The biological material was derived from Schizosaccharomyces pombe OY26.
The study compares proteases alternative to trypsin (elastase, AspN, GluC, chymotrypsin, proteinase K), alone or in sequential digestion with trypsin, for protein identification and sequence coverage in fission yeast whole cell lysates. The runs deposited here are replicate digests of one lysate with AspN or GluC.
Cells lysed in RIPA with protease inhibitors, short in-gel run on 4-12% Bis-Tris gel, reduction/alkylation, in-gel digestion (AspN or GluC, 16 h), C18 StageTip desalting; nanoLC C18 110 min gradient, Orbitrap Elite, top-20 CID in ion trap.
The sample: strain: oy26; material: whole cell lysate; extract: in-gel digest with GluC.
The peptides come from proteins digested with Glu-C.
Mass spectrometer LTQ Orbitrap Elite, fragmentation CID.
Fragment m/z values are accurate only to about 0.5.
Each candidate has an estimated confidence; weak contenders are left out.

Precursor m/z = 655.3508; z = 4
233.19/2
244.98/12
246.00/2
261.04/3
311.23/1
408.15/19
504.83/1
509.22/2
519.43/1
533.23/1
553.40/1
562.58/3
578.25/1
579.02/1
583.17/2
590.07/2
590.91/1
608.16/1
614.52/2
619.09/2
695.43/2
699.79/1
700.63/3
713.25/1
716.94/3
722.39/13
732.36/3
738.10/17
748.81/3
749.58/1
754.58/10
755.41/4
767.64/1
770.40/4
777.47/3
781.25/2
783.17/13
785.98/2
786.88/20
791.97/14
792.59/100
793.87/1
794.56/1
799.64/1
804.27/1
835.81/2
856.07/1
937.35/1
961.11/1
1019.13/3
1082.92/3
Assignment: LPKDANKLKDFKAKLGEGEQYPE
Probability correct: 99%
Alternative assignments: none found
PTMs: none
Molecular formula: C118H188N30O37
Calculated monoisotopic mass: 2617.3752 Da
Precursor error: -0.4 ppm
Matched intensity: 57%
Bonds covered: 5 of 22
Protein: Probable serine hydroxymethyltransferase, cytosolic (SPAC24C9.12c, O13972)
Position in protein: 424-446
Neutral mass: 2617.374 Da
Order not shown by the fragments: L1-D4, A5-D10, F11-E17, G18-Q20, P22-E23
Fragment matches:
y2 244.98
y3 408.15
y6 722.39
y13^2 748.81
y19^2 1082.92
b10^2 562.58
b20^3 738.10
b21^3 792.59